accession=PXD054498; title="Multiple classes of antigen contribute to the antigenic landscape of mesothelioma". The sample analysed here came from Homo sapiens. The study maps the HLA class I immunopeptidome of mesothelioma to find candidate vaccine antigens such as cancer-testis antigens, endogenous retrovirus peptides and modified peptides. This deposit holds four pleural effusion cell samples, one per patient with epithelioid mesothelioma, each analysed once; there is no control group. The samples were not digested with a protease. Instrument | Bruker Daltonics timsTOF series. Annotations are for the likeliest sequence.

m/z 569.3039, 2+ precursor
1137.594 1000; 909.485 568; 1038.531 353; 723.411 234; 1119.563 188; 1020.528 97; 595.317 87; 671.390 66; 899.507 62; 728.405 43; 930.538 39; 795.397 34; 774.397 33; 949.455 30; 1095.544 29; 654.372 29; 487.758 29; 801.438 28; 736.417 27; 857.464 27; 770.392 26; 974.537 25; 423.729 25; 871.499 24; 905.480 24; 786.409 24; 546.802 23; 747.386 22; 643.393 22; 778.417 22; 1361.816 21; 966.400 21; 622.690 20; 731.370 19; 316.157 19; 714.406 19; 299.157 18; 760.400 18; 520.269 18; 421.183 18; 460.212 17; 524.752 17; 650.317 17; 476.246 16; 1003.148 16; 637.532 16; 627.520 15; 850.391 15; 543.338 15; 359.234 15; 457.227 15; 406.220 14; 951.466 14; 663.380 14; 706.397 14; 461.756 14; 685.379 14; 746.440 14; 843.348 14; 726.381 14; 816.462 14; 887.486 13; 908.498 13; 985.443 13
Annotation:
* 595.317 = y(5)
* 723.411 = y(6) +K
* 909.485 = y(7) +W
* 1038.531 = y(8) +E
* 899.507 = b(7)
* 1020.528 = y(8)-18
* 871.499 = a(7)
* 1137.594 = precursor
Proposed sequence: VEWKRSIGY, very strong
PTMs: none | Explained intensity: 64% | Bond coverage: 5 of 8 | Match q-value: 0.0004 | From protein: Perilipin-2 (PLIN2, Q99541) | Position in protein: 286-294 | Organism: Homo sapiens | Precursor neutral mass: 1136.593 Da